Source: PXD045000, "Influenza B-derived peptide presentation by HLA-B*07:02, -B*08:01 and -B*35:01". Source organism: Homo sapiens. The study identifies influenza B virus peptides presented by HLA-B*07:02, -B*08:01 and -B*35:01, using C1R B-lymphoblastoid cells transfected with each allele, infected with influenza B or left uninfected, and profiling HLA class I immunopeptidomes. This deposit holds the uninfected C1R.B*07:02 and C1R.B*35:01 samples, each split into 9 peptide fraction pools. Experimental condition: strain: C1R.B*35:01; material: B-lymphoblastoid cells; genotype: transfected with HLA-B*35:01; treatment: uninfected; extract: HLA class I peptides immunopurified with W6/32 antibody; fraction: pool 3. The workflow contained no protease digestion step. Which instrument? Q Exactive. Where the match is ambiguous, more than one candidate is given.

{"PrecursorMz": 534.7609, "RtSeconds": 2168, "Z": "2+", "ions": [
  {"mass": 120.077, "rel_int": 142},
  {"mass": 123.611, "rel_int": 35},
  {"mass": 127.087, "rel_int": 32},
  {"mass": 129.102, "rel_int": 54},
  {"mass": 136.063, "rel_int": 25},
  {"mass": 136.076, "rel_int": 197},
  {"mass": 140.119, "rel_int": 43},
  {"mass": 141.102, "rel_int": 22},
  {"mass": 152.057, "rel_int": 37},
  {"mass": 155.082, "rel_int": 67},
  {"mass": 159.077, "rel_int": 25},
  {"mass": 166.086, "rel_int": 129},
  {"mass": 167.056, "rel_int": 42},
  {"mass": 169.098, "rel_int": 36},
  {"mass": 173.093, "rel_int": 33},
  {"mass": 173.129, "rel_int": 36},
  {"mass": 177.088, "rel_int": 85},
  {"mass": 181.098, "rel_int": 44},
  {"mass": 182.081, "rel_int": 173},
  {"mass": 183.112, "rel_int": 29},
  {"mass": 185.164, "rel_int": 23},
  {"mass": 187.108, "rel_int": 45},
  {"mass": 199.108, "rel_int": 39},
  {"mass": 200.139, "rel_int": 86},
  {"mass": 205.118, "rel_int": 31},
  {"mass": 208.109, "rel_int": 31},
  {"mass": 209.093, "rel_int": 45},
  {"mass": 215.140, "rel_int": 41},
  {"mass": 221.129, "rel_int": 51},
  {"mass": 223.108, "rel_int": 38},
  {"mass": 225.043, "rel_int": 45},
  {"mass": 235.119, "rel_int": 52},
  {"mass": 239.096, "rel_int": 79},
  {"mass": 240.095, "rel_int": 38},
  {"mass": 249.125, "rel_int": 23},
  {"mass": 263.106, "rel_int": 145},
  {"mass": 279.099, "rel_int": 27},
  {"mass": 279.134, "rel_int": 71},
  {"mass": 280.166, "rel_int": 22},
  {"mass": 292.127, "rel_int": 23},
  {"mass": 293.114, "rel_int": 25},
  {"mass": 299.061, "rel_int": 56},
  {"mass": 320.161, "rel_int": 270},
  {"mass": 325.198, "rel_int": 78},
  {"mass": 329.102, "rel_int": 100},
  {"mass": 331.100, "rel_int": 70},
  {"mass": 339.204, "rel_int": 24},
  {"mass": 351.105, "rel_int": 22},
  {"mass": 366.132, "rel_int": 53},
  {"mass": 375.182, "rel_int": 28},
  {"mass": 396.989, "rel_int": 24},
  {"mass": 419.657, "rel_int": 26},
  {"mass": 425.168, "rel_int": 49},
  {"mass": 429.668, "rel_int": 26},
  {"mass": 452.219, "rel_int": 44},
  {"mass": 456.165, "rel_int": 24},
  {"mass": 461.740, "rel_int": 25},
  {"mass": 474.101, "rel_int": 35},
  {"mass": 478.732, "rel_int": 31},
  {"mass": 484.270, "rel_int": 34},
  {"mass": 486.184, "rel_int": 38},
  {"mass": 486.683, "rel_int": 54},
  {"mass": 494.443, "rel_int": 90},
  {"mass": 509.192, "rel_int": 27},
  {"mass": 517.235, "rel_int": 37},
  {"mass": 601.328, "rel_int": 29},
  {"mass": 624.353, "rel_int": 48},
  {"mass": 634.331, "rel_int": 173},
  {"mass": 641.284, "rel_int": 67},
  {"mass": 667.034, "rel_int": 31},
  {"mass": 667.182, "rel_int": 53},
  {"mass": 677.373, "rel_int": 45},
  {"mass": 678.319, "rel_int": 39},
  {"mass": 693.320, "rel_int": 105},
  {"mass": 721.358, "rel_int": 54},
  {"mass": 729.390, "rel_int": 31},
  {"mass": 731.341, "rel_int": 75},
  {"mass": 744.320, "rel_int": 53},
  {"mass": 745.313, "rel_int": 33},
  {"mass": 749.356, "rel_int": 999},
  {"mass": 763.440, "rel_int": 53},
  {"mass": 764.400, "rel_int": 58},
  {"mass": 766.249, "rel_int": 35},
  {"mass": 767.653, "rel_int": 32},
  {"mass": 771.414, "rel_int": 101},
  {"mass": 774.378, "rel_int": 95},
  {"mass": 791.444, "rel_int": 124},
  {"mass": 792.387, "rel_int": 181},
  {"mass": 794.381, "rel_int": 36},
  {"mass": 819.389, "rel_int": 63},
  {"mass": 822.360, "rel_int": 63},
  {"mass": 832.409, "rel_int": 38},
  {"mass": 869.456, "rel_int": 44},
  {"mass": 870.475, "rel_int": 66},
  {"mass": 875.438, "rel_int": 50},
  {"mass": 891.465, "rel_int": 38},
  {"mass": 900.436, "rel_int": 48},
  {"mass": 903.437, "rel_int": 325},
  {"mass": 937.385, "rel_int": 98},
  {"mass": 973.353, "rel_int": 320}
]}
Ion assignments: 166.086 -> y1 +F, 223.108 -> y2 +G, 320.161 -> y3 +P, 744.320 -> y7, 169.098 -> b2 +AP, 325.198 -> b3 +R, 634.331 -> b6 +PPD, 749.356 -> b7 +D, 375.182 -> b7 2+, 903.437 -> b9 +PG, 452.219 -> b9 2+, 731.341 -> b7-H2O, 141.102 -> a2, 721.358 -> a7, 875.438 -> a9, 425.168 -> int. PPDD, 678.319 -> int. PRPPDD
Candidates: {"APRPPDDPGF": 0.99}
Molecular formula: C48H69N13O15; Calculated mass: 1067.5036 Da; Precursor mass error: +3.4 ppm; Cleavages seen: 6 of 9; From protein: Disintegrin and metalloproteinase domain-containing protein 17 (ADAM17, P78536); Location: 17-26; Precursor neutral mass: 1067.507 Da